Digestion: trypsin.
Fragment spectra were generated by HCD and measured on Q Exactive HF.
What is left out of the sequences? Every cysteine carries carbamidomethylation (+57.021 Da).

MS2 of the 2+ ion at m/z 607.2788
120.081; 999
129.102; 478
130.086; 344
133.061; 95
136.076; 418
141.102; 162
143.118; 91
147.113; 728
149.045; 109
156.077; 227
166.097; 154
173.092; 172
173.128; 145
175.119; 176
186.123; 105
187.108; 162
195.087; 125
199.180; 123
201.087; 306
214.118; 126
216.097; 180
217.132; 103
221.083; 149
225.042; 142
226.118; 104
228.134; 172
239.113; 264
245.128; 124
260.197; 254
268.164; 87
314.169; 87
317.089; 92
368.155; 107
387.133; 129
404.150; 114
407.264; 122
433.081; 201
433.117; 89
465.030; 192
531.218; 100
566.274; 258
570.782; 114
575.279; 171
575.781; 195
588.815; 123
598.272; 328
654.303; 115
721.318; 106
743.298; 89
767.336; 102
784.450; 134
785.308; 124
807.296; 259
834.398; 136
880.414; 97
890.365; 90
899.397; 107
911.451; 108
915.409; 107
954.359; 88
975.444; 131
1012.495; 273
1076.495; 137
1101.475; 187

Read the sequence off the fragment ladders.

The precursor at m/z 607.2788 with charge 2+ has a neutral mass of 1212.543 Da.

From a start of water plus a proton (19.018), the y ions read from the C-terminal end:
y1 147.113: +128.095 = K
y2 260.197: +113.084 = L/I
y3 407.264: +147.067 = F
y? 975.444: +568.180 = residues left unassigned
y? 1076.495: +101.051 = T
The whole peptide (MH+) lies 137.06 above the last y ion, matching H

From the N-terminus, the b series, with one proton (1.007) as its origin:
b2 239.113: +238.106 = a gap consistent with H + T
b3 368.155: +129.042 = E
b4 531.218: +163.063 = Y
b6 807.296: +276.078 = a gap consistent with E + M(+15.99)
b7 954.359: +147.063 = F
From the final b ion to the full peptide (MH+, water subtracted): 241.18 = a gap consistent with K + L/I

From these steps alone: HTEY[gap 276.078]FLK. Leu and Ile weigh the same, so both are written L.

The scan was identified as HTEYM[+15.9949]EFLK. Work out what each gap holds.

276.078 = M[+15.9949]E (calculated 276.078)
Whole peptide: calculated 1212.549 Da, measured 1212.543.

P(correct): 99%
Identified fragments: imm. F 120.08, y(1)-H2O 129.10, y(1)-NH3 130.09, imm. Y 136.08, y(1) 147.11, b(2) 239.11, y(2) 260.20, b(3) 368.16, b(6)++ 404.15, y(3) 407.26, b(4) 531.22, parent-CH4SO++ 575.28, parent-CH4SO++ isotope 575.78, parent-H2O++ 598.27, b(6)-CH4SO 743.30, b(6) 807.30, b(7)-CH4SO 890.37, y(7)-CH4SO 911.45, b(7) 954.36, y(7) 975.44, y(8)-CH4SO 1012.50, y(8) 1076.50